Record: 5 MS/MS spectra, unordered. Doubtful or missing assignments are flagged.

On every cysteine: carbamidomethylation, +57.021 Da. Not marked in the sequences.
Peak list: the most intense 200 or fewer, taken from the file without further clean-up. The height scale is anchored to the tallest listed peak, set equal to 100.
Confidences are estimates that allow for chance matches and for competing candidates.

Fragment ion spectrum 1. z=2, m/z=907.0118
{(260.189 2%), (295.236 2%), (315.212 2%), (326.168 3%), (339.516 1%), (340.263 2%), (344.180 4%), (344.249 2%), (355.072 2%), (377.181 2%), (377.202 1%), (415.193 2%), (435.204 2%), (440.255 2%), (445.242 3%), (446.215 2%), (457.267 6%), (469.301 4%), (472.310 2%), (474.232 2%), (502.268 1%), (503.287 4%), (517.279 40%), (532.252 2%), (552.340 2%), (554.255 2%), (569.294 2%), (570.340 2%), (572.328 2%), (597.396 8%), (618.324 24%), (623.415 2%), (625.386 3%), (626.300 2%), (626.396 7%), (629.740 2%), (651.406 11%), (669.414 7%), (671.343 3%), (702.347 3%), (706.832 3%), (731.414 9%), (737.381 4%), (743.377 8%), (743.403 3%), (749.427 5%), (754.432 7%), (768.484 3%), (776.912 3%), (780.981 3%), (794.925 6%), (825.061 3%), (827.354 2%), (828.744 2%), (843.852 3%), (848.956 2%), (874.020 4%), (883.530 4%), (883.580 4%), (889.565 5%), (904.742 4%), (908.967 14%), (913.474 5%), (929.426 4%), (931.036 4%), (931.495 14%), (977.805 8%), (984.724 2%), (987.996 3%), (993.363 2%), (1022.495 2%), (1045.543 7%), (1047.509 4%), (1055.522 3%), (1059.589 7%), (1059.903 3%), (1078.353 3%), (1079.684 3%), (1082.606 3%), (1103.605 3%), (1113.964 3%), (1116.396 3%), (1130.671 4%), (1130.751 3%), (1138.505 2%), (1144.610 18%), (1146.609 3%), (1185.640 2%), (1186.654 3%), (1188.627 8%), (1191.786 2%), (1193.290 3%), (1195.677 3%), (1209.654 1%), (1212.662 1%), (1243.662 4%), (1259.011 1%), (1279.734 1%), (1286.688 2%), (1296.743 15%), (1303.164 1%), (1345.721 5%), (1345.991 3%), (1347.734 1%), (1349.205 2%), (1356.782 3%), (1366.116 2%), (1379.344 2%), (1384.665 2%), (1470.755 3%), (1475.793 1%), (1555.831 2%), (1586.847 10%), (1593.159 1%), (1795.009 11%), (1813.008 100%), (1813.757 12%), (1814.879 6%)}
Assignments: {"1813.008": "p", "517.279": "y_4", "618.324": "y_5", "1296.743": "b_11", "1586.847": "y_13", "731.414": "y_6", "1188.627": "y_9", "597.396": "a_6", "754.432": "b_7", "1059.589": "y_8", "737.381": "y_12^2", "469.301": "b_4", "625.386": "b_6", "1082.606": "b_9", "1195.677": "b_10", "340.263": "b_3", "1279.734": "b_11-NH3"}
Leading candidate: LLLEGVENK[hydroxyisobutyryl]LTPCLK
Confidence: probable, 90%
Modifications: hydroxyisobutyrylation on K9
Explained intensity: 41%

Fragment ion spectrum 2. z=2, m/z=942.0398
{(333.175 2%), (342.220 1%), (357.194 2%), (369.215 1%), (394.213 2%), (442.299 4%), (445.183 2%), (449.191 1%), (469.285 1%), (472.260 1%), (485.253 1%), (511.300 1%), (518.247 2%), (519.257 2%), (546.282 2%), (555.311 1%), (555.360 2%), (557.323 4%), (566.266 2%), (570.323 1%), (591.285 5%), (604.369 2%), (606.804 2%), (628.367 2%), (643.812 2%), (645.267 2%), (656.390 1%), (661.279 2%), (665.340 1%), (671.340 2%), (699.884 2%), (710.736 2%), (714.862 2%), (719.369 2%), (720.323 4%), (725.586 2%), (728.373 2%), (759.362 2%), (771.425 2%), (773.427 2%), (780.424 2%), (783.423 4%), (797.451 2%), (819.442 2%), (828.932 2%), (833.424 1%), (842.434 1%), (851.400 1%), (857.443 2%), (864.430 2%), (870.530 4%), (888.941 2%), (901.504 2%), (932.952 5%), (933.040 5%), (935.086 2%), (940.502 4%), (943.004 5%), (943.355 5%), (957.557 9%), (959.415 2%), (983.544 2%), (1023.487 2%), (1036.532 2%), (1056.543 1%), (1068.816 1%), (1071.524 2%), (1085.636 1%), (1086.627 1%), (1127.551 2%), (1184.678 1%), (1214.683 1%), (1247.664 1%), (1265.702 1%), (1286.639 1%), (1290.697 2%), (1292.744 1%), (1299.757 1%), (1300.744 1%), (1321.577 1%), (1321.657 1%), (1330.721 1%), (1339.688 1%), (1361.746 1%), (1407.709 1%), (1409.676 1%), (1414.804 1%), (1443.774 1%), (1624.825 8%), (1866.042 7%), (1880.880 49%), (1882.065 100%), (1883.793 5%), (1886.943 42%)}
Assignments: {"1882.065": "p", "957.557": "y_9", "933.040": "p-NH3^2", "557.323": "y_5", "442.299": "y_4", "870.530": "y_8", "780.424": "b_6-NH3", "797.451": "b_6", "819.442": "y_14-NH3^2", "771.425": "y_13^2", "469.285": "b_4", "656.390": "y_6", "1085.636": "y_10", "1299.757": "y_11"}
Leading candidate: LNLQNK[hydroxyisobutyryl]QSLTVDPVVK at M+1
Confidence: uncertain, 40%

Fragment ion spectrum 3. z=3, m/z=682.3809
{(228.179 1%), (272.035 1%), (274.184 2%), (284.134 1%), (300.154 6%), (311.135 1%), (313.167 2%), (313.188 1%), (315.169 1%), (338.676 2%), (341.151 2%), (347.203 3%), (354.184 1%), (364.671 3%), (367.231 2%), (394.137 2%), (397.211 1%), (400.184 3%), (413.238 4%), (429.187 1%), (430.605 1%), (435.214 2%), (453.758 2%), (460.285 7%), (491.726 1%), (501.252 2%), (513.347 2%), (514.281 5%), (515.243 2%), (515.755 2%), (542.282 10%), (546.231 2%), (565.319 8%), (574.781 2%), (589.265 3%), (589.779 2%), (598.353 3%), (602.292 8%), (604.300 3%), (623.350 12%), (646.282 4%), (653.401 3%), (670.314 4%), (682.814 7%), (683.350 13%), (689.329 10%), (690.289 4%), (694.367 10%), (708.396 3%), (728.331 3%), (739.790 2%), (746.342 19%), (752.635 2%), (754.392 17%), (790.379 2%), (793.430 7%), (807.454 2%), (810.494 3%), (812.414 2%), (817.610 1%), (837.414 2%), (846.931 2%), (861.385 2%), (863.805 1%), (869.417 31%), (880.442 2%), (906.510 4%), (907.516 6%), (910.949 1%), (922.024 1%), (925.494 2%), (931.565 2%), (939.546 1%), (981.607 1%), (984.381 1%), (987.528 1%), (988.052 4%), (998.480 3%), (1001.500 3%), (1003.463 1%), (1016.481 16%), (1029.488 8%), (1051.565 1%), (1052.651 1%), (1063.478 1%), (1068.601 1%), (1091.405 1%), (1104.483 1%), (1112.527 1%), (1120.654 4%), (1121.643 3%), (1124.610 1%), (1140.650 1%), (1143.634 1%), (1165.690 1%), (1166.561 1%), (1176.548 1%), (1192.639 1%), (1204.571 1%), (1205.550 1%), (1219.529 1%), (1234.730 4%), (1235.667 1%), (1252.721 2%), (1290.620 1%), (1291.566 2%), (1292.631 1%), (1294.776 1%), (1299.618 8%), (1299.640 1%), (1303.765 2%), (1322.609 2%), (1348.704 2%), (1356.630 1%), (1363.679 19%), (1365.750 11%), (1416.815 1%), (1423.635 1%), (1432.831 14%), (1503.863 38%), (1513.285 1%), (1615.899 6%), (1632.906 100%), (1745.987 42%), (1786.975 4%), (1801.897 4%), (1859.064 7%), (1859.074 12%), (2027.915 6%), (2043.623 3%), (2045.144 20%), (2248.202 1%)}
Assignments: {"1632.906": "y_14", "1745.987": "y_15", "1503.863": "y_13", "2045.144": "p", "1432.831": "y_12", "1859.074": "y_16", "694.367": "y_6", "542.282": "b_5", "565.319": "y_5", "793.430": "y_7", "300.154": "b_3", "1615.899": "y_14-NH3", "1120.654": "y_9", "413.238": "b_4", "906.510": "y_8", "400.184": "internal EAQA", "708.396": "y_12-NH3^2", "1252.721": "b_11", "812.414": "b_8", "925.494": "b_9", "453.758": "y_8^2", "338.676": "y_6-H2O^2", "274.184": "y_2", "313.188": "internal QAL", "1235.667": "b_11-NH3"}
Leading candidate: ADLLEAQALK[hydroxyisobutyryl]LVEGPHVR
Confidence: probable, 90%
Modifications: hydroxyisobutyrylation on K10
Explained intensity: 45%

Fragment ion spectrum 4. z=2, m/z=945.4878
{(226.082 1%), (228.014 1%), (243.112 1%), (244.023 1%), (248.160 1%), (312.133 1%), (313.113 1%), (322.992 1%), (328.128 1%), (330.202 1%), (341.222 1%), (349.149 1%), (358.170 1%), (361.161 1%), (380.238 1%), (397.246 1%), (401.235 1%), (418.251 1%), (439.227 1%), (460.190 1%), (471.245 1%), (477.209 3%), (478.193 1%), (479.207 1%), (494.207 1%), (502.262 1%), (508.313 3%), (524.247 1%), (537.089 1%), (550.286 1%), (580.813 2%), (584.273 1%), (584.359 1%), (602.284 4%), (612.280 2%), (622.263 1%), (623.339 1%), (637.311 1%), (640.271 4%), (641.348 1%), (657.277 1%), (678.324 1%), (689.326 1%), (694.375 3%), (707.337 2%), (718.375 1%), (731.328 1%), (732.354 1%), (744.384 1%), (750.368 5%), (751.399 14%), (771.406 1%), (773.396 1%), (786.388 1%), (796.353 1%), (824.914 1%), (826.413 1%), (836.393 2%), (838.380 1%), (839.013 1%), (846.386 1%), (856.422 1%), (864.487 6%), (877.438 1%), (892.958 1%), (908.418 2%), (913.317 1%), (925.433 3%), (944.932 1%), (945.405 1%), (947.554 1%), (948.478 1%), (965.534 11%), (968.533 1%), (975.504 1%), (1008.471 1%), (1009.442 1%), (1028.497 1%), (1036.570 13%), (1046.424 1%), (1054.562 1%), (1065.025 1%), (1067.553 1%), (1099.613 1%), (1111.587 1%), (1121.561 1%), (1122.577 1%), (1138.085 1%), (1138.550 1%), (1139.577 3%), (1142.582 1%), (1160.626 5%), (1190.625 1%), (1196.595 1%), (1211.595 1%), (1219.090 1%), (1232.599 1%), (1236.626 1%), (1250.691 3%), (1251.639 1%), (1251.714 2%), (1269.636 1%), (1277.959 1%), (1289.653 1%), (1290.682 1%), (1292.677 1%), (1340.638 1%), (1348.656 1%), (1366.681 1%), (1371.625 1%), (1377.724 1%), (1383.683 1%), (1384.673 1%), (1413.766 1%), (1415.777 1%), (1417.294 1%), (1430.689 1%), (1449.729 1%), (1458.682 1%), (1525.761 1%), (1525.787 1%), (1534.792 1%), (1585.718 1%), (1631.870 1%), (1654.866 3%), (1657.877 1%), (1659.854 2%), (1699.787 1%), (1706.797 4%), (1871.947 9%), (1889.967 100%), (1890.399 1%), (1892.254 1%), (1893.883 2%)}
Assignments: {"1889.967": "p", "751.399": "y_7", "1036.570": "y_10", "965.534": "y_9", "864.487": "y_8", "640.271": "b_5", "925.433": "b_7", "508.313": "y_4", "1139.577": "b_9", "1250.691": "y_11", "694.375": "y_6", "477.209": "b_4", "612.280": "a_5", "836.393": "b_6-H2O", "908.418": "b_7-NH3", "1196.595": "b_10", "1121.561": "b_9-H2O", "349.149": "b_3", "1413.766": "y_12", "248.160": "y_2", "1008.471": "b_8-H2O", "771.406": "y_13^2", "623.339": "y_5", "460.190": "b_4-NH3", "622.263": "b_5-H2O", "550.286": "internal YK[hydroxyisobutyryl]AT"}
Leading candidate: FSNQYK[hydroxyisobutyryl]ATIGADFLTK
Confidence: probable, 90%
Modifications: hydroxyisobutyrylation on K6
Explained intensity: 66%

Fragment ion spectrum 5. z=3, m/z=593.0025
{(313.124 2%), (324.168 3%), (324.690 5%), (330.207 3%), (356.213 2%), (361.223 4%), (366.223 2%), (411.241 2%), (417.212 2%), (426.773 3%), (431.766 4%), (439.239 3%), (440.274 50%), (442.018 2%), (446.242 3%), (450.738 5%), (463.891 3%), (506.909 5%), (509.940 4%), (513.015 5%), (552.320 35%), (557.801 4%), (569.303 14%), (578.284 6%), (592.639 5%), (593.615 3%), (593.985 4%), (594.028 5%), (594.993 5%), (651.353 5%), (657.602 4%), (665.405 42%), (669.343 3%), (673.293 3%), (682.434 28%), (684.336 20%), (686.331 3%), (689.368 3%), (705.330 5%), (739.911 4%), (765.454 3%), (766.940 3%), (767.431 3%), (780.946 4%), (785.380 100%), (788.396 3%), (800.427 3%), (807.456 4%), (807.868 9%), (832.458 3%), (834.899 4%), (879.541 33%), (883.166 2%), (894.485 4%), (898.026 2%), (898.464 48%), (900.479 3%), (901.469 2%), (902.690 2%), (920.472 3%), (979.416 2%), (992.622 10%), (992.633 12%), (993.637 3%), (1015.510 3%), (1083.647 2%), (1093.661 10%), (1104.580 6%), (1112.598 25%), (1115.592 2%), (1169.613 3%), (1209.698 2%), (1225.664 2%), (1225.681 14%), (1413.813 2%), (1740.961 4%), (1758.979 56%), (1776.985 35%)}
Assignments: {"785.380": "y_7", "440.274": "b_7^2", "898.464": "y_8", "665.405": "b_6", "552.320": "b_5", "1776.985": "p", "879.541": "b_7", "1112.598": "y_9", "684.336": "y_6", "569.303": "y_5", "1225.681": "y_10", "1093.661": "b_9", "992.622": "b_8", "324.690": "b_6-NH3^2", "431.766": "b_7-NH3^2", "439.239": "b_4"}
Leading candidate: RPNAILK[hydroxyisobutyryl]LTDFGFAK
Confidence: probable, 90%
Modifications: hydroxyisobutyrylation on K7
Explained intensity: 60%

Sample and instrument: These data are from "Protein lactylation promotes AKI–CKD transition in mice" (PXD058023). Species sampled: Mus musculus. The peptides result from digestion with trypsin. Data acquired on timsTOF Pro. Where isotope peaks gave a fragment's charge, it was converted to its singly charged m/z.